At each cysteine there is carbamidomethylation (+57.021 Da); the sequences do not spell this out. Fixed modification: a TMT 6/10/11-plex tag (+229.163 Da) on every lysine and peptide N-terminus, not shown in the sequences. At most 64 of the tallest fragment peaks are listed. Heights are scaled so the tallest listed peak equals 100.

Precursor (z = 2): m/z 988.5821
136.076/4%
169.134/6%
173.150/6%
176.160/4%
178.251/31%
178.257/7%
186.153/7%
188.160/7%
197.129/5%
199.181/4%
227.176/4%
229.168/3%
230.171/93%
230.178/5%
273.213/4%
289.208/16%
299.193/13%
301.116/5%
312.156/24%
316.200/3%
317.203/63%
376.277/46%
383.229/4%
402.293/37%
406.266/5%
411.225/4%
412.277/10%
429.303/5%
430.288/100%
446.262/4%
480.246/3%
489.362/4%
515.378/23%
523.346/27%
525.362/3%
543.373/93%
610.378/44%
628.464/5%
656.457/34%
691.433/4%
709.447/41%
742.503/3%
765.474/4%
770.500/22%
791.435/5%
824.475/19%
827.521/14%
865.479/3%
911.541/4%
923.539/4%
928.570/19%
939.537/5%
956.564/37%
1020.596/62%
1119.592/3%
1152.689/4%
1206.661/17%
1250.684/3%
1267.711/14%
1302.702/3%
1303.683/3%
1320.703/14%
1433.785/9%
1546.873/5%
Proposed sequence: SIIINGEPVDVSFK
Confidence in the match: 99%
Mods: only the fixed ones
Theoretical neutral mass: 1975.1396 Da
Mass error: +5.1 ppm
Intensity explained: 87%
Backbone bonds with an ion: 13 of 13
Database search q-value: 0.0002
Peaks accounted for:
169.134,internal PV-CO
197.129,internal PV
199.181,internal II-CO
227.176,internal II
230.171,cleaved tag
289.208,a1
301.116,internal NGE
312.156,internal PVD
317.203,b1
376.277,y1
402.293,a2
411.225,internal PVDV
412.277,b2-H2O
430.288,b2
515.378,a3
523.346,y2
525.362,b3-H2O
543.373,b3
610.378,y3
628.464,a4
656.457,b4
691.433,y4-H2O
709.447,y4
742.503,a5
770.500,b5
824.475,y5
827.521,b6
923.539,y6
928.570,a7
939.537,b7-NH3
956.564,b7
1020.596,y7
1152.689,b9
1206.661,y9
1250.684,b10-NH3
1267.711,b10
1302.702,y10-H2O
1303.683,y10-NH3
1320.703,y10
1433.785,y11
1546.873,y12

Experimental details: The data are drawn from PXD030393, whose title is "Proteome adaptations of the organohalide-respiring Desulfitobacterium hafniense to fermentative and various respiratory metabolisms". Sampled organism(s): Desulfitobacterium hafniense DCB-2. Sample details: strain: DCB-2; material: cells; extract: OFF-Gel peptide fraction; fraction: 02. The digest was prepared with trypsin. Mass spectrometer: Orbitrap Fusion Lumos. Fragmentation method: HCD.